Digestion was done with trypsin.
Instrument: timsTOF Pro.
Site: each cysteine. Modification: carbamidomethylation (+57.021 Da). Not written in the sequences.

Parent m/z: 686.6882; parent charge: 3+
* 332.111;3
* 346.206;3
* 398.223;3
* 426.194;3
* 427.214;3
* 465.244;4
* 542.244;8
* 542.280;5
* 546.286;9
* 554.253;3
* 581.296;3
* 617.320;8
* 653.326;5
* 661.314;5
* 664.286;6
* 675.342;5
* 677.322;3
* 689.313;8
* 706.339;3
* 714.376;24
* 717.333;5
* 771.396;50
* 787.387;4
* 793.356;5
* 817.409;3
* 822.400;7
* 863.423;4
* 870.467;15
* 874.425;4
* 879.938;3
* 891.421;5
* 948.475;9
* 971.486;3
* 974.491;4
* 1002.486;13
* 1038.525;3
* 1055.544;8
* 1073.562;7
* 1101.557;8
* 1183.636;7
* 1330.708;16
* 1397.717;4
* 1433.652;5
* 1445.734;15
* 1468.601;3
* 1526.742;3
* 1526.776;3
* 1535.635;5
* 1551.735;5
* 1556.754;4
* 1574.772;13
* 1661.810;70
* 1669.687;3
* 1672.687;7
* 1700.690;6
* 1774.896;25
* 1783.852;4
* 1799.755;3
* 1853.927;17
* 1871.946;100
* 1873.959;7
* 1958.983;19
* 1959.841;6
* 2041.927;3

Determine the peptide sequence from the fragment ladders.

The precursor sits at m/z 686.6882 with charge 3+, so the neutral mass is 2057.043 Da.

We read the y series from the C-terminus, starting from water plus a proton (19.018):
y 346.206: +327.188 = a gap (residues unknown)
y 546.286: +200.080 = possibly A + E
y 617.320: +71.034 = A
y 714.376: +97.056 = P
y 771.396: +57.020 = G
y 870.467: +99.071 = V
y 1055.544: +185.077 = possibly A + N, or G + Q
y 1183.636: +128.092 = K
y 1330.708: +147.072 = F
y 1445.734: +115.026 = D
y 1574.772: +129.038 = E
y 1661.810: +87.038 = S
y 1774.896: +113.086 = L/I
y 1871.946: +97.050 = P
y 1958.983: +87.037 = S
MH+ exceeds the last y ion by 99.07, corresponding to V

Sequence with mass gaps: VSPLSEDFK<gap 185.077>VGPA<gap 200.080><gap 327.188>. I and L are not distinguished.

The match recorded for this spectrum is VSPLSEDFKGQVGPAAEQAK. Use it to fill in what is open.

The gap of 185.077 is GQ, calculated 185.080.
The gap of 200.080 is AE, calculated 200.080.
The gap of 327.188 is QAK, calculated 327.191.
The peptide's calculated mass is 2057.043 Da.

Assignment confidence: high, 99%
Ions assigned:
- y3, 346.206
- internal PLSED, 542.244
- y5, 546.286
- y6, 617.320
- internal PLSEDF, 689.313
- y7, 714.376
- y8, 771.396
- y16-18(2+), 822.400
- y9, 870.467
- y19-17(2+), 971.486
- y11-17, 1038.525
- y11, 1055.544
- y12, 1183.636
- y13, 1330.708
- y14, 1445.734
- y15-18, 1556.754
- y15, 1574.772
- y16, 1661.810
- y17, 1774.896
- y18-18, 1853.927
- y18, 1871.946
- y19, 1958.983